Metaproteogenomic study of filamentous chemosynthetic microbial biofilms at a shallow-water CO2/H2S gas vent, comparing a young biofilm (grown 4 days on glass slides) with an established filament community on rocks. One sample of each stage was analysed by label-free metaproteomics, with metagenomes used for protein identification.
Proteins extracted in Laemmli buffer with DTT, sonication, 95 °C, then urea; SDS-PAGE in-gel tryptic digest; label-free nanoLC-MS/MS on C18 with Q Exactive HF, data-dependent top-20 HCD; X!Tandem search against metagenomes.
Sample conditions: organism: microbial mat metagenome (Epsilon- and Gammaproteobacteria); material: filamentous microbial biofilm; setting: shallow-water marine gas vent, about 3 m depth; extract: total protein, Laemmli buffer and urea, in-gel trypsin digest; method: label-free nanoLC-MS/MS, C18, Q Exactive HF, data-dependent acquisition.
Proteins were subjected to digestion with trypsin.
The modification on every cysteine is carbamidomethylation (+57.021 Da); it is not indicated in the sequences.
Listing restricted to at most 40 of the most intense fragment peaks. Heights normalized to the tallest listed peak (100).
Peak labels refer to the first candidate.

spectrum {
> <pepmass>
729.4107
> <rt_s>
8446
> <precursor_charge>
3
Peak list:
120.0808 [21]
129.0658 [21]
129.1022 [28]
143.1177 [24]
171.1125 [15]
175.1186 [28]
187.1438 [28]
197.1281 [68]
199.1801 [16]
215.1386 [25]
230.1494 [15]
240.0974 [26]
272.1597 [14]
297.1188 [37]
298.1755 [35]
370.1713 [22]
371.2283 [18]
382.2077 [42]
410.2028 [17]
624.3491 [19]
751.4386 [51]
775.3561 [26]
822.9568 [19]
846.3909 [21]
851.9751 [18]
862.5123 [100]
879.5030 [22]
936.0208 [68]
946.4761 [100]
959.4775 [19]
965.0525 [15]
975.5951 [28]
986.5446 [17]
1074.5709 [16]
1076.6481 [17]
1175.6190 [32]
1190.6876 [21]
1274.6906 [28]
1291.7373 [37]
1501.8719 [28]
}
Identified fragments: y(1) at 175.1186 | y(7) at 862.5123 | y(8) at 975.5951 | y(9) at 1076.6481 | y(10) at 1190.6876 | y(11) at 1291.7373 | y(13) at 1501.8719 | y(13)²⁺ at 751.4386 | y(15)²⁺ at 851.9751 | y(17)²⁺ at 936.0208 | y(17)³⁺ at 624.3491 | y(18)²⁺ at 986.5446 | b(2) at 215.1386 | b(2)-H2O at 197.1281 | b(3)-H2O at 298.1755 | a(2) at 187.1438 | IG-CO internal at 143.1177 | IG internal at 171.1125 | TIG internal at 272.1597 | PASN internal at 370.1713 | imm(F) at 120.0808
Candidate sequences:
#1 ITTPASNPITNTIGFEILKR, 99%
Modified residues: none
Precursor error: -0.2 ppm
Matched intensity: 57%
Cleavages seen: 10 of 19
Measured neutral mass: 2185.210 Da